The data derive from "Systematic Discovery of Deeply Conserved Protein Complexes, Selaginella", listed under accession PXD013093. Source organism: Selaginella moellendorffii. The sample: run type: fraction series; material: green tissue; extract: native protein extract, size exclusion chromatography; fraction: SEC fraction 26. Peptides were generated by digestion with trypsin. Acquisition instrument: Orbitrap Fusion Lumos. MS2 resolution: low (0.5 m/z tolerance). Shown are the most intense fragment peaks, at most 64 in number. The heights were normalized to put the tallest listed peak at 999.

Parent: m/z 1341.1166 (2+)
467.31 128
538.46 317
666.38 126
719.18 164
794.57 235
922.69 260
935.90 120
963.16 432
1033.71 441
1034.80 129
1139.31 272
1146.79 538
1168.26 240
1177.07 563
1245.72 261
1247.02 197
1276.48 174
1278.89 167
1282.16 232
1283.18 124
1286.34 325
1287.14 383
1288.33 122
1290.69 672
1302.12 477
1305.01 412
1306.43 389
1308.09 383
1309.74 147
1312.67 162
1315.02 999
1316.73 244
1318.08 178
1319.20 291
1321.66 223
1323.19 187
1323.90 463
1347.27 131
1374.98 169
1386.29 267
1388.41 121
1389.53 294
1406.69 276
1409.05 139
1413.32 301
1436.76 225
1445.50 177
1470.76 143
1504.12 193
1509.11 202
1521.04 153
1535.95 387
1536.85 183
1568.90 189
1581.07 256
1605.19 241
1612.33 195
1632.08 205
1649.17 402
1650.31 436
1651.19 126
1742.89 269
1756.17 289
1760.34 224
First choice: [+42.0106]-ATDHAQQQQQEEVIEEEEVSSPK
Estimated probability: 99%
PTMs: acetylation on the N-terminus
Formula: C110H173N31O47
Theoretical neutral mass: 2680.2100 Da
Precursor mass error: +3.2 ppm
Intensity explained: 22%
Bonds covered: 10 of 22
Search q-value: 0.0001
Protein: Small rubber particle protein (SELMODRAFT_450884, D8TCJ9)
Protein positions: 2-24
Taxon: Selaginella moellendorffii
Order taken from the database: A1-H4, Q10-E11, E15-K23
Fragment ions:
467.31 128 b4+
538.46 317 b5+
666.38 126 b6+
719.18 164 b12++
794.57 235 b7+
922.69 260 b8+
935.90 120 ?
963.16 432 ?
1033.71 441 y9+
1034.80 129 y9+ isotope
1139.31 272 ?
1146.79 538 y10+
1168.26 240 ?
1177.07 563 ?
1245.72 261 y11+
1247.02 197 ?
1276.48 174 ?
1278.89 167 ?
1282.16 232 ?
1283.18 124 ?
1286.34 325 ?
1287.14 383 ?
1288.33 122 ?
1290.69 672 ?
1302.12 477 ?
1305.01 412 ?
1306.43 389 ?
1308.09 383 ?
1309.74 147 ?
1312.67 162 ?
1315.02 999 ?
1316.73 244 ?
1318.08 178 ?
1319.20 291 ?
1321.66 223 ?
1323.19 187 ?
1323.90 463 ?
1347.27 131 ?
1374.98 169 y12+
1386.29 267 ?
1388.41 121 ?
1389.53 294 ?
1406.69 276 ?
1409.05 139 ?
1413.32 301 ?
1436.76 225 b12+
1445.50 177 ?
1470.76 143 ?
1504.12 193 ?
1509.11 202 ?
1521.04 153 ?
1535.95 387 b13+
1536.85 183 b13+ isotope
1568.90 189 ?
1581.07 256 ?
1605.19 241 ?
1612.33 195 ?
1632.08 205 y14+
1649.17 402 ?
1650.31 436 ?
1651.19 126 ?
1742.89 269 ?
1756.17 289 ?
1760.34 224 ?